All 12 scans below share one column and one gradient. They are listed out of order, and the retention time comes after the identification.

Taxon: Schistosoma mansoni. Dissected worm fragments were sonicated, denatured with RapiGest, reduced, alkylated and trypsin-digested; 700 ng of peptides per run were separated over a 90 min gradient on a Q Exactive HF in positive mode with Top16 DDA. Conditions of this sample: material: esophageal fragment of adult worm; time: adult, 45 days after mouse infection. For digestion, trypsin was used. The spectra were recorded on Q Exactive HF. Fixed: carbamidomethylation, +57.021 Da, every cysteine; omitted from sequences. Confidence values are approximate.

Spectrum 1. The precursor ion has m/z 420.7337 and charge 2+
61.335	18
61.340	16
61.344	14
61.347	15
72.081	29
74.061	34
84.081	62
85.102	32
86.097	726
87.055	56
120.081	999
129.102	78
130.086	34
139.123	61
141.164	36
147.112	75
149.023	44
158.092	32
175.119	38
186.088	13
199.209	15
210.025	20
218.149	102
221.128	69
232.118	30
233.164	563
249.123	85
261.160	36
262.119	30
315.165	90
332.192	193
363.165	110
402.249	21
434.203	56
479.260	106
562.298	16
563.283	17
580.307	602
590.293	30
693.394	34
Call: FITFNAK
Probability correct: 99%
Matched peaks:
61.335	18 [none]
61.340	16 [none]
61.344	14 [none]
61.347	15 [none]
72.081	29 [none]
74.061	34 [imm. T]
84.081	62 [imm. K-NH3]
85.102	32 [none]
86.097	726 [imm. L/I]
87.055	56 [imm. N]
120.081	999 [imm. F]
129.102	78 [y1-H2O]
130.086	34 [y1-NH3]
139.123	61 [none]
141.164	36 [none]
147.112	75 [y1]
149.023	44 [none]
158.092	32 [internal NA-CO]
175.119	38 [none]
186.088	13 [internal NA]
199.209	15 [none]
210.025	20 [none]
218.149	102 [y2]
221.128	69 [internal TF-CO]
232.118	30 [none]
233.164	563 [a2]
249.123	85 [internal TF]
261.160	36 [b2]
262.119	30 [internal FN]
315.165	90 [y3-NH3]
332.192	193 [y3]
363.165	110 [internal TFN]
402.249	21 [none]
434.203	56 [internal TFNA]
479.260	106 [y4]
562.298	16 [y5-H2O]
563.283	17 [y5-NH3]
580.307	602 [y5]
590.293	30 [none]
693.394	34 [y6]
RT: 41.7 min

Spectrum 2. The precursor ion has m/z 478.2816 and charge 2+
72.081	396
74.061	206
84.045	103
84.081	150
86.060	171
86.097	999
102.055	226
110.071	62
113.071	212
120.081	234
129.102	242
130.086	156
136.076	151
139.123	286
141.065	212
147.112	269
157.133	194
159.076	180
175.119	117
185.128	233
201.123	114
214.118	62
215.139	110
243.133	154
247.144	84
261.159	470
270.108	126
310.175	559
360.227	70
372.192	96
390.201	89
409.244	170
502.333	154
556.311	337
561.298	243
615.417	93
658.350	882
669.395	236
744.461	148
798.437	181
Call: AIIPSIEGR
Probability correct: 99%
Matched peaks:
72.081	396 [none]
74.061	206 [none]
84.045	103 [imm. E-H2O]
84.081	150 [none]
86.060	171 [none]
86.097	999 [imm. L/I]
102.055	226 [imm. E]
110.071	62 [none]
113.071	212 [none]
120.081	234 [none]
129.102	242 [none]
130.086	156 [none]
136.076	151 [none]
139.123	286 [none]
141.065	212 [none]
147.112	269 [none]
157.133	194 [a2]
159.076	180 [none]
175.119	117 [y1]
185.128	233 [b2]
201.123	114 [none]
214.118	62 [none]
215.139	110 [none]
243.133	154 [none]
247.144	84 [none]
261.159	470 [none]
270.108	126 [none]
310.175	559 [none]
360.227	70 [none]
372.192	96 [none]
390.201	89 [none]
409.244	170 [none]
502.333	154 [none]
556.311	337 [none]
561.298	243 [y5]
615.417	93 [none]
658.350	882 [y6]
669.395	236 [none]
744.461	148 [none]
798.437	181 [none]
Likely interfering peptide: GTELFVYK, charge 2, m/z 478.76; its peaks: y1 147.112, b2 159.076, y2 310.175, y3 409.244, y4 556.311, y5 669.395, y6 798.437
RT: 46.0 min

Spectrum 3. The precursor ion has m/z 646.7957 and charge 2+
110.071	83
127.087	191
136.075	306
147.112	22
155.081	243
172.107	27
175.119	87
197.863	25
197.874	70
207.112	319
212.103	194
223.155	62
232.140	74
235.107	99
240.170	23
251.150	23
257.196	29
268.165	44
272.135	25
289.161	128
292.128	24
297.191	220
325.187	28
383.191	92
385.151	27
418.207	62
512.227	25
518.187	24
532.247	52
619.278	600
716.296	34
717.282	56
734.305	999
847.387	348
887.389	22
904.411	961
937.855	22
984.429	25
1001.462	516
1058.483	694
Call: AYGPGLDSNENR
Probability correct: 99%
Matched peaks:
110.071	83 [none]
127.087	191 [internal GP-CO]
136.075	306 [imm. Y]
147.112	22 [none]
155.081	243 [internal GP]
172.107	27 [none]
175.119	87 [y1]
197.863	25 [none]
197.874	70 [none]
207.112	319 [a2]
212.103	194 [internal GPG]
223.155	62 [none]
232.140	74 [none]
235.107	99 [b2]
240.170	23 [none]
251.150	23 [none]
257.196	29 [none]
268.165	44 [internal PGL]
272.135	25 [y2-NH3]
289.161	128 [y2]
292.128	24 [b3]
297.191	220 [none]
325.187	28 [internal GPGL]
383.191	92 [internal PGLD]
385.151	27 [none]
418.207	62 [y3]
512.227	25 [none]
518.187	24 [none]
532.247	52 [y4]
619.278	600 [y5]
716.296	34 [y6-H2O]
717.282	56 [y6-NH3]
734.305	999 [y6]
847.387	348 [y7]
887.389	22 [y8-NH3]
904.411	961 [y8]
937.855	22 [none]
984.429	25 [y9-NH3]
1001.462	516 [y9]
1058.483	694 [y10]
RT: 30.4 min

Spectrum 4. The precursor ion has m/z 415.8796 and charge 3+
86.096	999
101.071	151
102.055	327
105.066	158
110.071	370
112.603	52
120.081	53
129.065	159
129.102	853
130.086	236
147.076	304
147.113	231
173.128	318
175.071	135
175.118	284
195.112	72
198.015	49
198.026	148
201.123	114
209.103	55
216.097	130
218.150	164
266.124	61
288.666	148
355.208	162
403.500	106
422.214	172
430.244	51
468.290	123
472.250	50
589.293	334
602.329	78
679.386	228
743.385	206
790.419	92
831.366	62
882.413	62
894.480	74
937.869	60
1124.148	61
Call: SSISQM[+15.9949]QLHAK
Probability correct: 99%
Matched peaks:
86.096	999 [imm. L/I]
101.071	151 [imm. Q]
102.055	327 [none]
105.066	158 [none]
110.071	370 [imm. H]
112.603	52 [none]
120.081	53 [none]
129.065	159 [none]
129.102	853 [y1-H2O]
130.086	236 [y1-NH3]
147.076	304 [a2]
147.113	231 [y1]
173.128	318 [none]
175.071	135 [b2]
175.118	284 [none]
195.112	72 [none]
198.015	49 [none]
198.026	148 [none]
201.123	114 [y2-NH3]
209.103	55 [internal HA]
216.097	130 [internal SQ]
218.150	164 [y2]
266.124	61 [none]
288.666	148 [none]
355.208	162 [y3]
403.500	106 [none]
422.214	172 [none]
430.244	51 [none]
468.290	123 [y4]
472.250	50 [none]
589.293	334 [none]
602.329	78 [none]
679.386	228 [y6-CH4SO]
743.385	206 [y6]
790.419	92 [none]
831.366	62 [none]
882.413	62 [none]
894.480	74 [y8-CH4SO]
937.869	60 [none]
1124.148	61 [none]
RT: 20.9 min

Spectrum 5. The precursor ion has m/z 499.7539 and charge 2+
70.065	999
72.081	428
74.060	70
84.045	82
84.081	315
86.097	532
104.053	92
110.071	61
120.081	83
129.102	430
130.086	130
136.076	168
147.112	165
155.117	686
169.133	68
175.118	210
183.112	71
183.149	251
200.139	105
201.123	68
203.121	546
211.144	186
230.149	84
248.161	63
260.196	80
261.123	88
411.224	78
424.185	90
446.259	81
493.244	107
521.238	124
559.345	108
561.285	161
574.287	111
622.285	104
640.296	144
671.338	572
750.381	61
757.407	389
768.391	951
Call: VMPPYYTK
Probability correct: 99%
Matched peaks:
70.065	999 [imm. P]
72.081	428 [imm. V]
74.060	70 [imm. T]
84.045	82 [none]
84.081	315 [imm. K-NH3]
86.097	532 [none]
104.053	92 [imm. M]
110.071	61 [none]
120.081	83 [none]
129.102	430 [y1-H2O]
130.086	130 [y1-NH3]
136.076	168 [imm. Y]
147.112	165 [y1]
155.117	686 [none]
169.133	68 [none]
175.118	210 [none]
183.112	71 [none]
183.149	251 [none]
200.139	105 [none]
201.123	68 [none]
203.121	546 [a2]
211.144	186 [none]
230.149	84 [y2-H2O]
248.161	63 [y2]
260.196	80 [none]
261.123	88 [internal PY]
411.224	78 [y3]
424.185	90 [internal PYY]
446.259	81 [none]
493.244	107 [none]
521.238	124 [internal PPYY]
559.345	108 [none]
561.285	161 [none]
574.287	111 [y4]
622.285	104 [internal PPYYT]
640.296	144 [none]
671.338	572 [y5]
750.381	61 [y6-H2O]
757.407	389 [none]
768.391	951 [y6]
RT: 36.2 min

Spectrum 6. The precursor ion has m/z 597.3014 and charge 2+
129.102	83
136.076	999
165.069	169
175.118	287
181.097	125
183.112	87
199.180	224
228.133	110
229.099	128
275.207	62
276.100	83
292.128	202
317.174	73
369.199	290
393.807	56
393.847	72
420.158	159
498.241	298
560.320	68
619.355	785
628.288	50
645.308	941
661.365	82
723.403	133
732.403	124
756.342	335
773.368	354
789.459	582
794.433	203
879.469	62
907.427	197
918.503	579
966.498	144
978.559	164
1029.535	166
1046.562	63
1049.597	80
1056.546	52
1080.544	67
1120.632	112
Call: M[+15.9949]QEGLPSFLR
Probability correct: 99%
Matched peaks:
129.102	83 [none]
136.076	999 [none]
165.069	169 [none]
175.118	287 [y1]
181.097	125 [none]
183.112	87 [none]
199.180	224 [none]
228.133	110 [none]
229.099	128 [none]
275.207	62 [none]
276.100	83 [b2]
292.128	202 [none]
317.174	73 [none]
369.199	290 [none]
393.807	56 [none]
393.847	72 [none]
420.158	159 [none]
498.241	298 [none]
560.320	68 [none]
619.355	785 [y5]
628.288	50 [none]
645.308	941 [none]
661.365	82 [none]
723.403	133 [none]
732.403	124 [none]
756.342	335 [none]
773.368	354 [none]
789.459	582 [y7]
794.433	203 [none]
879.469	62 [none]
907.427	197 [none]
918.503	579 [y8]
966.498	144 [none]
978.559	164 [none]
1029.535	166 [y9-NH3]
1046.562	63 [y9]
1049.597	80 [none]
1056.546	52 [none]
1080.544	67 [none]
1120.632	112 [none]
RT: 55.0 min

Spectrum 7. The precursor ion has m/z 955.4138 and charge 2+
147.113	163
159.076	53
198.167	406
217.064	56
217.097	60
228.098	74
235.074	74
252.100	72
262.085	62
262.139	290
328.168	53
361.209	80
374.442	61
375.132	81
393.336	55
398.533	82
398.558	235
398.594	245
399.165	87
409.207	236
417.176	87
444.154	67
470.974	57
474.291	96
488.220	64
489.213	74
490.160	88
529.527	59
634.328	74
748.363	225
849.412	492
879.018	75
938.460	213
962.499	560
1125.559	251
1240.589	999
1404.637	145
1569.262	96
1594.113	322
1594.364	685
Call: ASSM[+15.9949]NYDYLTNCLVDK
Probability correct: 99%
Matched peaks:
147.113	163 [y1]
159.076	53 [b2]
198.167	406 [none]
217.064	56 [internal SM[+15.9949]-H2O]
217.097	60 [none]
228.098	74 [b3-H2O]
235.074	74 [internal SM[+15.9949]]
252.100	72 [none]
262.085	62 [internal M[+15.9949]N]
262.139	290 [y2]
328.168	53 [none]
361.209	80 [y3]
374.442	61 [none]
375.132	81 [b4-H2O]
393.336	55 [none]
398.533	82 [none]
398.558	235 [none]
398.594	245 [none]
399.165	87 [none]
409.207	236 [none]
417.176	87 [none]
444.154	67 [none]
470.974	57 [none]
474.291	96 [y4]
488.220	64 [internal CLVD]
489.213	74 [internal LTNC]
490.160	88 [b5-NH3]
529.527	59 [none]
634.328	74 [y5]
748.363	225 [y6]
849.412	492 [y7]
879.018	75 [none]
938.460	213 [none]
962.499	560 [y8]
1125.559	251 [y9]
1240.589	999 [y10]
1404.637	145 [none]
1569.262	96 [none]
1594.113	322 [none]
1594.364	685 [none]
RT: 55.6 min

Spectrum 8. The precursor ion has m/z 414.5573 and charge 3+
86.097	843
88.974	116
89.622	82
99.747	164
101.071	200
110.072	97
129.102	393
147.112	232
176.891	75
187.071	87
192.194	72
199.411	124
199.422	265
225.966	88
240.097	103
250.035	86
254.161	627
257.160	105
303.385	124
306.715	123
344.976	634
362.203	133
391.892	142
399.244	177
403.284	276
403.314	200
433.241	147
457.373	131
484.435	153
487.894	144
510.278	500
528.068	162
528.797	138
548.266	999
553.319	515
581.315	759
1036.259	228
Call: RPQQAIDASQK
Probability correct: 99%
Matched peaks:
86.097	843 [imm. L/I]
88.974	116 [none]
89.622	82 [none]
99.747	164 [none]
101.071	200 [imm. Q]
110.072	97 [none]
129.102	393 [y1-H2O]
147.112	232 [y1]
176.891	75 [none]
187.071	87 [internal DA]
192.194	72 [none]
199.411	124 [none]
199.422	265 [none]
225.966	88 [none]
240.097	103 [none]
250.035	86 [none]
254.161	627 [b2]
257.160	105 [y2-H2O]
303.385	124 [none]
306.715	123 [none]
344.976	634 [none]
362.203	133 [y3]
391.892	142 [none]
399.244	177 [none]
403.284	276 [none]
403.314	200 [none]
433.241	147 [y4]
457.373	131 [none]
484.435	153 [none]
487.894	144 [none]
510.278	500 [b4]
528.068	162 [none]
528.797	138 [none]
548.266	999 [y5]
553.319	515 [a5]
581.315	759 [b5]
1036.259	228 [none]
RT: 18.0 min

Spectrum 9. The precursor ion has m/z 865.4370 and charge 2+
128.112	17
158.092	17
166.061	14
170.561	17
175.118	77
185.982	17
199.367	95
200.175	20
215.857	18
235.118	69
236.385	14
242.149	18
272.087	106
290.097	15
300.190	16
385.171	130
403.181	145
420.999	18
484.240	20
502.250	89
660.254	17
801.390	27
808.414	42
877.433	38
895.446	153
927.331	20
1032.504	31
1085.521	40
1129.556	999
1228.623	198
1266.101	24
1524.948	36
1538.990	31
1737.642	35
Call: DSSLVVPHSTTASTTAR
Probability correct: 99%
Matched peaks:
128.112	17 [none]
158.092	17 [y1-NH3]
166.061	14 [none]
170.561	17 [none]
175.118	77 [y1]
185.982	17 [none]
199.367	95 [none]
200.175	20 [none]
215.857	18 [none]
235.118	69 [internal PH]
236.385	14 [none]
242.149	18 [none]
272.087	106 [b3-H2O]
290.097	15 [b3]
300.190	16 [internal SLV]
385.171	130 [b4-H2O]
403.181	145 [b4]
420.999	18 [none]
484.240	20 [b5-H2O]
502.250	89 [b5]
660.254	17 [none]
801.390	27 [none]
808.414	42 [y8]
877.433	38 [y9-H2O]
895.446	153 [y9]
927.331	20 [none]
1032.504	31 [y10]
1085.521	40 [none]
1129.556	999 [y11]
1228.623	198 [y12]
1266.101	24 [none]
1524.948	36 [none]
1538.990	31 [none]
1737.642	35 [none]
RT: 32.7 min

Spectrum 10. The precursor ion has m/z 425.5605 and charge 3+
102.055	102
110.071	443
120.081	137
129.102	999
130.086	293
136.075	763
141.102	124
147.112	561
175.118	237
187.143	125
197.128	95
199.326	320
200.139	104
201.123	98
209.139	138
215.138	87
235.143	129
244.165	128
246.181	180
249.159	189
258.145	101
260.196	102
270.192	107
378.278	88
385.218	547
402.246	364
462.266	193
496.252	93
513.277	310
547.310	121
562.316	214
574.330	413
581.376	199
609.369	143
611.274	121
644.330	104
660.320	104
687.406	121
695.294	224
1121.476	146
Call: RLDQTNADTLK
Probability correct: 99%
Matched peaks:
102.055	102 [none]
110.071	443 [none]
120.081	137 [none]
129.102	999 [y1-H2O]
130.086	293 [y1-NH3]
136.075	763 [none]
141.102	124 [none]
147.112	561 [y1]
175.118	237 [none]
187.143	125 [none]
197.128	95 [none]
199.326	320 [none]
200.139	104 [none]
201.123	98 [none]
209.139	138 [none]
215.138	87 [none]
235.143	129 [none]
244.165	128 [none]
246.181	180 [none]
249.159	189 [none]
258.145	101 [none]
260.196	102 [y2]
270.192	107 [b2]
378.278	88 [none]
385.218	547 [b3]
402.246	364 [none]
462.266	193 [none]
496.252	93 [b4-NH3]
513.277	310 [b4]
547.310	121 [y5]
562.316	214 [none]
574.330	413 [none]
581.376	199 [none]
609.369	143 [none]
611.274	121 [none]
644.330	104 [y6-NH3]
660.320	104 [none]
687.406	121 [none]
695.294	224 [none]
1121.476	146 [none]
RT: 25.1 min

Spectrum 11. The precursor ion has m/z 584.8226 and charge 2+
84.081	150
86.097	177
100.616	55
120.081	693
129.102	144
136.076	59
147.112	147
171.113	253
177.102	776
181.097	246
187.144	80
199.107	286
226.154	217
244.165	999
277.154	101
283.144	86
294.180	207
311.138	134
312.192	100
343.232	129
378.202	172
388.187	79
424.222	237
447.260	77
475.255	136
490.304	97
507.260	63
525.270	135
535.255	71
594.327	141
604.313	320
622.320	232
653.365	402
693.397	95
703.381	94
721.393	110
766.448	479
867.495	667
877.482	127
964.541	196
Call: GFPTIYFVPK
Probability correct: 99%
Matched peaks:
84.081	150 [imm. K-NH3]
86.097	177 [imm. L/I]
100.616	55 [none]
120.081	693 [imm. F]
129.102	144 [y1-H2O]
136.076	59 [imm. Y]
147.112	147 [y1]
171.113	253 [internal PT-CO]
177.102	776 [a2]
181.097	246 [internal PT-H2O]
187.144	80 [none]
199.107	286 [internal PT]
226.154	217 [y2-H2O]
244.165	999 [y2]
277.154	101 [internal IY]
283.144	86 [internal YF-CO]
294.180	207 [internal PTI-H2O]
311.138	134 [internal YF]
312.192	100 [internal PTI]
343.232	129 [y3]
378.202	172 [internal TIY]
388.187	79 [none]
424.222	237 [internal IYF]
447.260	77 [none]
475.255	136 [internal PTIY]
490.304	97 [y4]
507.260	63 [internal YFVP]
525.270	135 [internal TIYF]
535.255	71 [none]
594.327	141 [none]
604.313	320 [none]
622.320	232 [internal PTIYF]
653.365	402 [y5]
693.397	95 [none]
703.381	94 [none]
721.393	110 [internal PTIYFV]
766.448	479 [y6]
867.495	667 [y7]
877.482	127 [none]
964.541	196 [y8]
RT: 64.2 min

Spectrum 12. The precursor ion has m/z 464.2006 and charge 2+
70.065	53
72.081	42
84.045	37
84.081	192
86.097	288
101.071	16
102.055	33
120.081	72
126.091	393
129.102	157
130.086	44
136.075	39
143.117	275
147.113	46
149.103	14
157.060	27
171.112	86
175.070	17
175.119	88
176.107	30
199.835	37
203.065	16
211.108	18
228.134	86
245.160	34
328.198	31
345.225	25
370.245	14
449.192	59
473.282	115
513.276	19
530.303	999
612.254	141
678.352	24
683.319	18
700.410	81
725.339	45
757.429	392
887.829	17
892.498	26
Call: SDLYNCR
Probability correct: 98%
Matched peaks:
70.065	53 [none]
72.081	42 [none]
84.045	37 [none]
84.081	192 [none]
86.097	288 [imm. L/I]
101.071	16 [none]
102.055	33 [none]
120.081	72 [none]
126.091	393 [none]
129.102	157 [none]
130.086	44 [none]
136.075	39 [imm. Y]
143.117	275 [none]
147.113	46 [none]
149.103	14 [none]
157.060	27 [none]
171.112	86 [none]
175.070	17 [a2]
175.119	88 [y1]
176.107	30 [none]
199.835	37 [none]
203.065	16 [b2]
211.108	18 [none]
228.134	86 [none]
245.160	34 [none]
328.198	31 [none]
345.225	25 [none]
370.245	14 [none]
449.192	59 [y3]
473.282	115 [none]
513.276	19 [none]
530.303	999 [none]
612.254	141 [y4]
678.352	24 [none]
683.319	18 [none]
700.410	81 [none]
725.339	45 [y5]
757.429	392 [none]
887.829	17 [none]
892.498	26 [none]
RT: 25.3 min